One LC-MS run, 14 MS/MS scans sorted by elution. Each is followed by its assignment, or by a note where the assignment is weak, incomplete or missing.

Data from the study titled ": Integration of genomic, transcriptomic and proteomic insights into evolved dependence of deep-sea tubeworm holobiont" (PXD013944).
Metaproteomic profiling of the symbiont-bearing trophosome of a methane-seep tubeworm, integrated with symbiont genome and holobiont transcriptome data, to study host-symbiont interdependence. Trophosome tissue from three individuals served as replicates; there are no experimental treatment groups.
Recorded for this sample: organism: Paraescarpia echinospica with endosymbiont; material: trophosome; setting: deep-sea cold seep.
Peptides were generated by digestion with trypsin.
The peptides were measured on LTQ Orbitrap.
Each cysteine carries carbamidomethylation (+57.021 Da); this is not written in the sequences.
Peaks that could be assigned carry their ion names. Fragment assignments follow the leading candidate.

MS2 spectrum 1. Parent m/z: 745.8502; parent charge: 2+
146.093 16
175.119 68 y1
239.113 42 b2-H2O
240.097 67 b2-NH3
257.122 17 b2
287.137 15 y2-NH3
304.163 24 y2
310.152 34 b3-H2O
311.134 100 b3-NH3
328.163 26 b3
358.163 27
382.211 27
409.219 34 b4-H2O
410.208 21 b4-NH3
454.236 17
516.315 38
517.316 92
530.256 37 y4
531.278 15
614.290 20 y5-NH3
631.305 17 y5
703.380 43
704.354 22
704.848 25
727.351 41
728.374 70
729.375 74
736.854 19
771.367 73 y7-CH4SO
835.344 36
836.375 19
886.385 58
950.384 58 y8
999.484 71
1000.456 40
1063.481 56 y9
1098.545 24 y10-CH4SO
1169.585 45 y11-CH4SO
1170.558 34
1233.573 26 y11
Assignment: QQAVIDGM(+15.99)TPEER selected as M+1 (confidence 99%)
Modifications: oxidation on M8; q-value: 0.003

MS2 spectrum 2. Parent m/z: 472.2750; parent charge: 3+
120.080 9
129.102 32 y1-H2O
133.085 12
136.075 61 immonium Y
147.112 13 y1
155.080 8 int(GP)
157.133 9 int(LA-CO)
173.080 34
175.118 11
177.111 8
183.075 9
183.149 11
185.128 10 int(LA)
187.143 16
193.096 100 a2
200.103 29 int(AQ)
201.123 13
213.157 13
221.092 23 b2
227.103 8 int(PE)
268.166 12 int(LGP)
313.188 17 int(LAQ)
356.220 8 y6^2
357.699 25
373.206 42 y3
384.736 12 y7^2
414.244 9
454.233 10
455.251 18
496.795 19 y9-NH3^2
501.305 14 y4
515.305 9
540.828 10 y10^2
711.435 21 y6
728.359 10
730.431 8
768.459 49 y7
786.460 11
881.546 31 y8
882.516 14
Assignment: GYLAQLGPIKPEK selected as M+1 (confidence 99%)
Modifications: none; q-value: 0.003

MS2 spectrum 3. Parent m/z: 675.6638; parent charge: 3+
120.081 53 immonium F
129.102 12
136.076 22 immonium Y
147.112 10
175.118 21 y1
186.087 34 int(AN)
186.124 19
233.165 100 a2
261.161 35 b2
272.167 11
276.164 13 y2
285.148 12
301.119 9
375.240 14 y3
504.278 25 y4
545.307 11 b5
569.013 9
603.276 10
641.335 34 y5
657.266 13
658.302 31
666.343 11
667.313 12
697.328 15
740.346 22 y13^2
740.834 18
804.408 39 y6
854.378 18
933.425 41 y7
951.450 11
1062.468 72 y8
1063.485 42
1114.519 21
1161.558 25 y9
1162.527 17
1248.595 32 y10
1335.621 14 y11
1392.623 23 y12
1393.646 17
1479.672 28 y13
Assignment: FIANVSGSSVEEYHEVTR selected as M+1 (confidence 99%)
Modifications: none; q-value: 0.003

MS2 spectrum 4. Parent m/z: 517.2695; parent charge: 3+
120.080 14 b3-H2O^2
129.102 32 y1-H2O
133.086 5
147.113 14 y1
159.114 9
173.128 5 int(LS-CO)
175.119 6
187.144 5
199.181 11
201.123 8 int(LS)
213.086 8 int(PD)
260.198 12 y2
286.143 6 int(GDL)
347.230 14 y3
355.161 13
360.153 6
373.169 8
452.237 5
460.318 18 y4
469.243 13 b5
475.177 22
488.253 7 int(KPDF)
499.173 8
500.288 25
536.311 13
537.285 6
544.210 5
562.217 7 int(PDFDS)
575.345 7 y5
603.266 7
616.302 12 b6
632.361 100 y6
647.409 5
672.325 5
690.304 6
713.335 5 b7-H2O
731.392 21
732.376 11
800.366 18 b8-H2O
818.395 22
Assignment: GAKPDFDSVGDLSLK selected as M+1 (confidence 99%)
Modifications: none; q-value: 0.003

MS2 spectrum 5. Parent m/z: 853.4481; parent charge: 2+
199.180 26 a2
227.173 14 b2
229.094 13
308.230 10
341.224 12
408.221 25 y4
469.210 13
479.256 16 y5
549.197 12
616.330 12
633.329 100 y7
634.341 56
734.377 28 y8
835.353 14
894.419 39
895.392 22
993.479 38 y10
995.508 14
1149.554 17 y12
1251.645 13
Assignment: LLNNTGVVCTPGAGFGK selected as M+1 (confidence 85%)
Modifications: only the fixed ones; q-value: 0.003

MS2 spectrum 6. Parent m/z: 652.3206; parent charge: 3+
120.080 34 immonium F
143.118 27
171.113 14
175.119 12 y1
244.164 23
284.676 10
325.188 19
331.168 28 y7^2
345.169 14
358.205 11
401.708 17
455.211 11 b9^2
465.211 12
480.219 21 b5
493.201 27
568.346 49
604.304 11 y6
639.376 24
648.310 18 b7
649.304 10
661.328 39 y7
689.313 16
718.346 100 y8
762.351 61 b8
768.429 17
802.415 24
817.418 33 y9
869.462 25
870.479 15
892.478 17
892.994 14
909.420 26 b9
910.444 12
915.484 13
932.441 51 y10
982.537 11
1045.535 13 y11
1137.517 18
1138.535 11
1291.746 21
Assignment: LHGGDPANFLDVGGGATAER selected as M+1 (confidence 99%)
Modifications: none; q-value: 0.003

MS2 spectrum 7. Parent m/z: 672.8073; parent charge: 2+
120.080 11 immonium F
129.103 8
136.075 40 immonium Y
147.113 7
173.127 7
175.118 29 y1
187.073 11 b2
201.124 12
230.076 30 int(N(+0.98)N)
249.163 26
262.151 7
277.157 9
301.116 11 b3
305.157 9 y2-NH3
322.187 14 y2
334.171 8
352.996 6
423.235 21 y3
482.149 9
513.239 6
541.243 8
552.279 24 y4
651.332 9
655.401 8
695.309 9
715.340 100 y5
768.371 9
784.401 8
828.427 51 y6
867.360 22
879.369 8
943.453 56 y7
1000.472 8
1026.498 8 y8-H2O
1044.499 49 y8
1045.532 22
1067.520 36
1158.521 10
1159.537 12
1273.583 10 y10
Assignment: AN(+0.98)NTDIYETFR (confidence 65%); ANN(+0.98)TDIYETFR (confidence 35%)
Too few site-determining ions to place the modification firmly.

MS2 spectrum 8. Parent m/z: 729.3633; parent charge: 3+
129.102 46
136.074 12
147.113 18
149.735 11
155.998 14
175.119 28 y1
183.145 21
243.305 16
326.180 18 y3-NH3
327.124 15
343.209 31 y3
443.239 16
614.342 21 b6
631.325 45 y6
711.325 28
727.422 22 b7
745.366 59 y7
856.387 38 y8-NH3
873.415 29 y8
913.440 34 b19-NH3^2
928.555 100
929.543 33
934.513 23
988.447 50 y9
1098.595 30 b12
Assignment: KTLAEALADAGGVDQNSSNPAR selected as M+1 (confidence 90%)
Modifications: none; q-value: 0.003

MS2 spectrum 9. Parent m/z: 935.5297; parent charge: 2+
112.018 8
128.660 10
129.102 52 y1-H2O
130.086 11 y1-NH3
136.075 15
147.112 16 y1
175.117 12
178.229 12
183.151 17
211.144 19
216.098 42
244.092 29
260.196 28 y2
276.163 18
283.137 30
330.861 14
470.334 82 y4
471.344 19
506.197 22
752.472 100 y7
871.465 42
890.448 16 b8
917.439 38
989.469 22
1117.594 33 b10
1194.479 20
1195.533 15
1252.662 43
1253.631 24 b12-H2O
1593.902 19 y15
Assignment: KFIEVGDTVQPGQPLLK selected as M+1 (confidence 90%)
Modifications: none; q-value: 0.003

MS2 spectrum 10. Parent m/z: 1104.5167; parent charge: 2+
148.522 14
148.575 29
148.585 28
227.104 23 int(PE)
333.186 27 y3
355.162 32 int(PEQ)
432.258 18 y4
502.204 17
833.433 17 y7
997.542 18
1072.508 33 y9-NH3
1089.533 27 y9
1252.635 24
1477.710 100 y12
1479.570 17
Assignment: DLPEQM(+15.99)PQYQQSQWVTGR selected as M+1 (confidence 90%)
Modifications: oxidation on M6; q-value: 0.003

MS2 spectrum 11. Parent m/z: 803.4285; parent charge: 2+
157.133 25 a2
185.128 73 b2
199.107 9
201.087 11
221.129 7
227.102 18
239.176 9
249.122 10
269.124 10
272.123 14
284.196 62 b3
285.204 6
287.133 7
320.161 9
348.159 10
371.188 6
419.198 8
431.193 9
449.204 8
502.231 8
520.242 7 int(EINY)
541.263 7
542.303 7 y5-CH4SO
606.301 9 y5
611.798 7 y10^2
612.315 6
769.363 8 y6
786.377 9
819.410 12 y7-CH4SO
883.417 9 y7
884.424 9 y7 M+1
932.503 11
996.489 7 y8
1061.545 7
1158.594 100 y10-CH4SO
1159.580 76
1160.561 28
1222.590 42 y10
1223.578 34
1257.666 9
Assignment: AIVVPEINYGQM(+15.99)VR selected as M+1 (confidence 99%)
Modifications: oxidation on M12; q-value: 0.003

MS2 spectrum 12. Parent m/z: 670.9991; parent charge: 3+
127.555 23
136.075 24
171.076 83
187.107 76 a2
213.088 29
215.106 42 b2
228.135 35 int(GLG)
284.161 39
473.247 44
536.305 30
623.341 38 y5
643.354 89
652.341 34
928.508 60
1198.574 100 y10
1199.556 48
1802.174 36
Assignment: DVIGLGAGEPDFDTPEHIK selected as M+1 (confidence 60%)

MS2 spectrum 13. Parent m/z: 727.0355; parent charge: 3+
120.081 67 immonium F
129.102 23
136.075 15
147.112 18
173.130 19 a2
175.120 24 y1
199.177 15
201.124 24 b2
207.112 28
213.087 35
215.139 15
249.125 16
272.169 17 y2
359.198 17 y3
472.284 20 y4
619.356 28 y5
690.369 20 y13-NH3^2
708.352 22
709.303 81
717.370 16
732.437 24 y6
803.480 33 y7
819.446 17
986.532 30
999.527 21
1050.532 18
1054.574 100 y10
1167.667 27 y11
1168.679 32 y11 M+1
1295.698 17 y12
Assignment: ISFETGM(+15.99)TQLGGHALFLSPR selected as M+1 (confidence 80%); ISFETGM(+15.99)TQ(+0.98)LGGHALFLSPR (confidence 20%)
The 1 Da shift has two readings: isotope or deamidation.

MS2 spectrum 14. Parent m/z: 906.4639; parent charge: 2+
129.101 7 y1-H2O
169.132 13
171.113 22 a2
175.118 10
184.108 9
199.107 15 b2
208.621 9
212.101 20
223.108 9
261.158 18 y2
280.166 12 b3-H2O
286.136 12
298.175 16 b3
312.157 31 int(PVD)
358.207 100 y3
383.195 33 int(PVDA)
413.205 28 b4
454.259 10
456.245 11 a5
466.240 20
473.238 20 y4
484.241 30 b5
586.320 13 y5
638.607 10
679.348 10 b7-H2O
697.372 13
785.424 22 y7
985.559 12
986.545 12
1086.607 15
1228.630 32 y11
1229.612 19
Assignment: TPVDAVNESIAQLDPNK selected as M+1 (confidence 99%)
Modifications: none; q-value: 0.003